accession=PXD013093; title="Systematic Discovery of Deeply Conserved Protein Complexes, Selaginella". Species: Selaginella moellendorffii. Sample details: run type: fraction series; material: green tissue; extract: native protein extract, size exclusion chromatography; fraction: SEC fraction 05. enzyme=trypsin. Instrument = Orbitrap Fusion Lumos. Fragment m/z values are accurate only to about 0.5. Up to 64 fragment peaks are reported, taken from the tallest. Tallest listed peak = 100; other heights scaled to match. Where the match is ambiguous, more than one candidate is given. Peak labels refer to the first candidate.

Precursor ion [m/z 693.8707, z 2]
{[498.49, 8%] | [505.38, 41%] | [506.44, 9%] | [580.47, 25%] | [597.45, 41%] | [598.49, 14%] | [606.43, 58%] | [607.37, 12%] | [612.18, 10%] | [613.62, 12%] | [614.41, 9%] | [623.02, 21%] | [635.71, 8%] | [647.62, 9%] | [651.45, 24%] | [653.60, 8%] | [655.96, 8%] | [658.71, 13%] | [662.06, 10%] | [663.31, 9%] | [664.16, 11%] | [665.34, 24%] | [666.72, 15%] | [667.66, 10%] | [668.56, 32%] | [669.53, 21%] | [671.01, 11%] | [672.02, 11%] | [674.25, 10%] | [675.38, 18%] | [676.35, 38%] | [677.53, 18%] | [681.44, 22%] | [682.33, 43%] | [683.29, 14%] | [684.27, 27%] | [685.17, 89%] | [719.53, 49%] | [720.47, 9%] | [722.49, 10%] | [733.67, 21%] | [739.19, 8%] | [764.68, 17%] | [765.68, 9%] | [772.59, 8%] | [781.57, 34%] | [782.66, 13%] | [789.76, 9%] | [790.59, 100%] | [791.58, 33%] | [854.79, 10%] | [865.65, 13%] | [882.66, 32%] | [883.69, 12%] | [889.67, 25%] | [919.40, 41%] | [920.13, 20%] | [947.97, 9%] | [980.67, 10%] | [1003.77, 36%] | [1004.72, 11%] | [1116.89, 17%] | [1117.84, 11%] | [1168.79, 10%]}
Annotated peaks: y5 (505.38), y6 +T (606.43), y7 +L (719.53), y8 +A (790.59), y9 +V (889.67), y10 +N (1003.77), y11 +L (1116.89), y12²⁺ +Q (623.02), y13²⁺ +A (658.71), b5 (498.49), b6 +V (597.45), b7 +A (668.56), b8 +L (781.57), b9 +T (882.66), y8-H2O (772.59), b6-NH3 (580.47), b7-NH3 (651.45), b9-NH3 (865.65), b10-NH3 (980.67), precursor-H2O²⁺ (685.17), y5+i (506.44), b6+i (598.49), y6+i (607.37), y7+i (720.47), b8+i (782.66), y8+i (791.58), b9+i (883.69), y10+i (1004.72), y11+i (1117.84)
Match: AAQLNVALTN[Deamidated]GSAR
Posterior probability: 0.95
Modified residues: deamidation on N10 | Mass error: +0.4 ppm | Intensity explained: 60% | Cleavages seen: 9 of 13 | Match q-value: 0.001 | Neutral mass: 1385.727 Da